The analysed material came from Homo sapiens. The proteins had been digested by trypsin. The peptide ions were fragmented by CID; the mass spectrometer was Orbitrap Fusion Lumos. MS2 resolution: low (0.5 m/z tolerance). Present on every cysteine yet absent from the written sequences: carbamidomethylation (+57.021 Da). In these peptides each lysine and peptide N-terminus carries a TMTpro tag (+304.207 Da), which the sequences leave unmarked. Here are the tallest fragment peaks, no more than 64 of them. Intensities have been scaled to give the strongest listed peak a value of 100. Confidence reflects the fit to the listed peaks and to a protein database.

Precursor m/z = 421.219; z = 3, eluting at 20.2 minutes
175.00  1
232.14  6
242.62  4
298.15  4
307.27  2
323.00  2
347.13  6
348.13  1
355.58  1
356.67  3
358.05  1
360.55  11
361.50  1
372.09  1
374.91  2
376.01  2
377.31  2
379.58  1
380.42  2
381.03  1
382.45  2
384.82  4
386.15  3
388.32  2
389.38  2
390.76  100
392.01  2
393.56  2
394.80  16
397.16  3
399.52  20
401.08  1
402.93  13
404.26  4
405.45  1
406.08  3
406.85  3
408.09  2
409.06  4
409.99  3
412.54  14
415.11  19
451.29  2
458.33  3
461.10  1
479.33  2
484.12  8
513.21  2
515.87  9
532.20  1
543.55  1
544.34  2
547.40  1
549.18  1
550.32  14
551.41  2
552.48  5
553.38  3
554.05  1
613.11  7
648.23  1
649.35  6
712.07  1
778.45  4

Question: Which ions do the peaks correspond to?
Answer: {"y2": 232.14, "y3": 347.13, "y4": 484.12, "y4^2": 242.62, "y5^2": 307.27, "y6^2": 356.67, "b3": 550.32, "b4": 649.35, "b5": 778.45, "b6^2": 458.33, "b7^2": 515.87, "y5-18^2": 298.15, "p-18^3": 415.11, "b3 isotope": 551.41}

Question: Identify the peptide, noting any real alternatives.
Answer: SSAVEHDGR, 0.99

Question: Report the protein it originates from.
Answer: Multiple PDZ domain protein (MPDZ, O75970), residues 413 to 421.

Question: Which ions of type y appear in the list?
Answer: y2, y3, y4, y5 and y6.

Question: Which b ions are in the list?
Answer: b3, b4, b5, b6 and b7.